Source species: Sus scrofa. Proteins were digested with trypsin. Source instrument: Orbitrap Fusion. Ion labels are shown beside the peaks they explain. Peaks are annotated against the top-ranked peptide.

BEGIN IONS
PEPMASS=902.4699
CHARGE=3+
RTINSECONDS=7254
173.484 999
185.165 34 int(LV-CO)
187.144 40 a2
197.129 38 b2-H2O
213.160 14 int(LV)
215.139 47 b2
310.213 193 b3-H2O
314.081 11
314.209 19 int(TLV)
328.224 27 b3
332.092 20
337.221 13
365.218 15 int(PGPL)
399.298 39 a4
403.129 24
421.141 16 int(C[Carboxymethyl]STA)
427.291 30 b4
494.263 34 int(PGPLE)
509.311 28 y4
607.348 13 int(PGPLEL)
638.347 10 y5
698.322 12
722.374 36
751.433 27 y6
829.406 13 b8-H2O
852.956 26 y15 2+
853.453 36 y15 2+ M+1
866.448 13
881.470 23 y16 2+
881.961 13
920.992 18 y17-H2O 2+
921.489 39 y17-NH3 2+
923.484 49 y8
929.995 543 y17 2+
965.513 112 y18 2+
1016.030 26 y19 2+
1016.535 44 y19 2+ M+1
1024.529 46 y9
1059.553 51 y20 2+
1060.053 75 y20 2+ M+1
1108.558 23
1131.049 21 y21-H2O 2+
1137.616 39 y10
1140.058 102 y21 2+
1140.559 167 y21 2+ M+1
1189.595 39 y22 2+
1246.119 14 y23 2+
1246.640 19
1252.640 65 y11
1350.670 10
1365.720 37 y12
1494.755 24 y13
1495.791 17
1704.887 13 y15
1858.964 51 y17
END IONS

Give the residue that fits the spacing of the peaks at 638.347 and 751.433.
Taking the difference yields 113.086, in agreement with leucine or isoleucine (L/I), residue mass 113.084.

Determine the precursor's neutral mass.
2704.388 Da = 3 × (m/z − 1.00728).

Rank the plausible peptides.
LTLVC[Carboxymethyl]STAPGPLELDLTGDLESFKK
Estimated confidence: 99%

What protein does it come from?
Rho GDP-dissociation inhibitor 1 (ARHGDIA, A0A8D1SFL6), residues 75 to 99; number of other genes with the same peptide: 1.

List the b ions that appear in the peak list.
b2, b3 and b4.